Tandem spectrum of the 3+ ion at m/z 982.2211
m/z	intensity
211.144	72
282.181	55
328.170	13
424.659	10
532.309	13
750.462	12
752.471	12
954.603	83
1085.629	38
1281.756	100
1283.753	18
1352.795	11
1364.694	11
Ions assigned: y5+ (532.31) | y9+ (954.60) | y10+ +M (1085.63) | y12+ +PV (1281.76) | y13+ +A (1352.80) | b8+ (752.47) | b14-H2O+ (1364.69) | int(PL) (211.14) | int(PLA) (282.18) | int(PVM) (328.17)
Top hit: VNGLALLAVEDDATPLAPVMPVLIIQGSK
Probability correct: 60%
Close rivals: none

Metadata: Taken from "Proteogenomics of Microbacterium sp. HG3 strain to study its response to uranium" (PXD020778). The specimen is from Microbacterium sp. Experimental condition: strain: HG3. The protein sample was treated with trypsin for digestion. Run on Q Exactive HF.